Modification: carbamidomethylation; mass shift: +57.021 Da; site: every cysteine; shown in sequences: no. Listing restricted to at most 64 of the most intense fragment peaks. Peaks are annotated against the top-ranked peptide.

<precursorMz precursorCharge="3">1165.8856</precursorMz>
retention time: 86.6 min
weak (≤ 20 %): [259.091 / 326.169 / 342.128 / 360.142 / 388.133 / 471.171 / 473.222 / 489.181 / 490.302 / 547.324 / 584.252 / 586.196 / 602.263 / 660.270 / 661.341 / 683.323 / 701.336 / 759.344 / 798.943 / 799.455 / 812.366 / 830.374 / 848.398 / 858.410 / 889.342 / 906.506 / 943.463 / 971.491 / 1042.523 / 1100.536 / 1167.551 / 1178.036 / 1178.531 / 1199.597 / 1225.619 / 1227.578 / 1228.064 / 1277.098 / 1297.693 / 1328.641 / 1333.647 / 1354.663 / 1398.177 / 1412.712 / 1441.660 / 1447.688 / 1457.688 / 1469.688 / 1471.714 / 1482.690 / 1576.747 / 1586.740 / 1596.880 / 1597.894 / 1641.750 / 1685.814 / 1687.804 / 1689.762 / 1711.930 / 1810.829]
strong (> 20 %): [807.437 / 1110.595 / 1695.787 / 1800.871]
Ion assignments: y4 (490.302); y5 +G (547.324); y7 +PY (807.437); y8 +V (906.506); y10 +GF (1110.595); y11 +D (1225.619); y12 +E (1354.663); y13 +D (1469.688); y15 +PE (1695.787); y15(2+) (848.398); y16 +D (1810.829); y20(2+) (1178.036); y21(2+) +V (1227.578); y22(2+) +V (1277.098); y23(2+) +I (1333.647); y24(2+) +E (1398.177); y25(2+) +V (1447.688); y27(2+) +EE (1576.747); b4 (473.222); b5 +E (602.263); b6 +V (701.336); b7 +E (830.374); b8 +I (943.463); b9 +V (1042.523); b11 +VR (1297.693); b12 +D (1412.712); b14 +CL (1685.814); b15 +D (1800.871); b3-H2O (326.169); b5-H2O (584.252); b6-H2O (683.323); b7-H2O (812.366); internal EE (259.091); internal DPE (342.128); internal TEE (360.142); internal EEE (388.133); internal PEDE (471.171); internal TEEE (489.181); internal PEDED (586.196); y20(2+) isotope (1178.531)
Rank 1: LTEEEVEIVVRDCLDPEDEDGFVPYGPFVK, probability 99%
Molecular formula: C156H235N35O54S
Precursor mass error: -2.6 ppm
Intensity explained: 72%
Observed mass: 3494.635 Da
Residues the ladder does not order: L1-E3, C13-L14, P16-E17, G21-F22, P24-Y25, P27-K30

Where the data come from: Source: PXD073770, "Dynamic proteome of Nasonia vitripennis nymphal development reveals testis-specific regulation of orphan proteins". Sample origin: Nasonia vitripennis. The enzyme used for digestion was trypsin. Source instrument: Q Exactive HF.